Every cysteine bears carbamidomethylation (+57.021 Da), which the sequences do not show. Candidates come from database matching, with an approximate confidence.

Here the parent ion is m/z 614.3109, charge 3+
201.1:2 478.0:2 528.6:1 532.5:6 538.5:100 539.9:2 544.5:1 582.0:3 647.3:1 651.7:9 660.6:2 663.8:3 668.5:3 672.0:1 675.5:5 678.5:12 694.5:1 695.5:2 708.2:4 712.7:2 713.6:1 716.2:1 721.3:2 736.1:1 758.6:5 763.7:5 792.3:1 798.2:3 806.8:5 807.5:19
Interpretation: DLPTIDMTPYAEKPIH
Conf.: 90%
Mods: none | Monoisotopic mass: 1839.9077 Da | Precursor mass error: +1.7 ppm | Protein match: Ornithine aminotransferase car2 (car2, Q9P7L5) | Location: 423-438
Assigned peaks:
201.1 2 unassigned
478.0 2 unassigned
528.6 1 unassigned
532.5 6 unassigned
538.5 100 y(14) 3+
539.9 2 unassigned
544.5 1 unassigned
582.0 3 unassigned
647.3 1 unassigned
651.7 9 y(11) 2+
660.6 2 unassigned
663.8 3 unassigned
668.5 3 unassigned
672.0 1 unassigned
675.5 5 unassigned
678.5 12 unassigned
694.5 1 unassigned
695.5 2 unassigned
708.2 4 y(12) 2+
712.7 2 unassigned
713.6 1 unassigned
716.2 1 unassigned
721.3 2 unassigned
736.1 1 unassigned
758.6 5 y(13) 2+
763.7 5 unassigned
792.3 1 unassigned
798.2 3 unassigned
806.8 5 y(14) 2+
807.5 19 unassigned

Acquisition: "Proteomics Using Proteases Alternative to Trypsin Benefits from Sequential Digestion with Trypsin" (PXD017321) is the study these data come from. Sample: Schizosaccharomyces pombe OY26. Cells lysed in RIPA with protease inhibitors, short in-gel run on 4-12% Bis-Tris gel, reduction/alkylation, in-gel digestion (AspN or GluC, 16 h), C18 StageTip desalting; nanoLC C18 110 min gradient, Orbitrap Elite, top-20 CID in ion trap. Recorded for this sample: strain: oy26; material: whole cell lysate; extract: in-gel digest with AspN. The proteins underwent Asp-N digestion. MS2 spectra: CID, acquired on LTQ Orbitrap Elite. MS2 resolution: low (0.5 m/z tolerance).